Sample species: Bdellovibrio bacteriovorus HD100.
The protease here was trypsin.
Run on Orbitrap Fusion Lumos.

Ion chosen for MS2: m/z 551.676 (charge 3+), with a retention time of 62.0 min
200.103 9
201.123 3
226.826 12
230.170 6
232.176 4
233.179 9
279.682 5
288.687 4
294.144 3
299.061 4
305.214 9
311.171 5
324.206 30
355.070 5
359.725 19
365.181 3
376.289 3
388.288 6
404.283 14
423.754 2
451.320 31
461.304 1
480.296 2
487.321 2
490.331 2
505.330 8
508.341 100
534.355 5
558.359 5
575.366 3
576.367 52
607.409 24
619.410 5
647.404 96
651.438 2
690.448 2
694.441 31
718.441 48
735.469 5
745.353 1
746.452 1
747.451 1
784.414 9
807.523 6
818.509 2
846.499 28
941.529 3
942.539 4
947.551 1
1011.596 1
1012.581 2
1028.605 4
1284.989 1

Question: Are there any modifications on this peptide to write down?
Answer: Yes, the peptide carries a TMTpro tag on the N-terminus and a TMTpro tag on K11.

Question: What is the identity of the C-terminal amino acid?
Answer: Lysine (K).

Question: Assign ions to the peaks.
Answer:
- y2, 508.341
- b4, 647.404
- b3, 576.367
- b5, 718.441
- y4, 694.441
- y1, 451.320
- b6, 846.499
- y3, 607.409
- b1, 404.283
- internal AQ, 200.103
- cleaved tag, 305.214
- b2, 505.330
- y5, 807.523
- a4, 619.410
- b3-18, 558.359
- b8-18, 1028.605
- a1, 376.289
- internal LS, 201.123
- b2-18, 487.321
- a5, 690.448
- a6, 818.509
- y2-18, 490.331

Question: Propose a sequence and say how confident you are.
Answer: [+304.2071]-VTAAAQLSVGK[+304.2071]
Confidence: near certain
Could also be: nothing close